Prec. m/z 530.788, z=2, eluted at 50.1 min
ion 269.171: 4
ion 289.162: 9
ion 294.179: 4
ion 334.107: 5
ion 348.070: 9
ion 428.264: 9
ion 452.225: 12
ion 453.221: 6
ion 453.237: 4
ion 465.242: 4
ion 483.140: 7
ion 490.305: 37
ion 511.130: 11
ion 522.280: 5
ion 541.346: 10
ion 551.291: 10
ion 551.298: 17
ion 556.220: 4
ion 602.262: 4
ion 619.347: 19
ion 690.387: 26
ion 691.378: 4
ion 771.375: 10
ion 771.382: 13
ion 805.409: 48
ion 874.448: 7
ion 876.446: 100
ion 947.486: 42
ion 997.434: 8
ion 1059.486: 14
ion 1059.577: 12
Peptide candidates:
- LAADAEPVFK (99%)
Chemical formula: C49H77N11O15
Theoretical neutral mass: 1059.5601 Da
Intensity explained: 60%
Bonds covered: 7 of 9
Precursor neutral mass: 1059.561 Da
Interpreted peaks: 876.446 is y8+ | 805.409 is y7+ | 947.486 is y9+ | 490.305 is y4+ | 690.387 is y6+ | 619.347 is y5+ | 522.280 is p-NH3++ | 294.179 is y2+ | 465.242 is y9-H2O++

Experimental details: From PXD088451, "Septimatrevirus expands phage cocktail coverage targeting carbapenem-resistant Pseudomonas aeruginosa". The proteins underwent trypsin digestion. MS/MS acquired on timsTOF HT.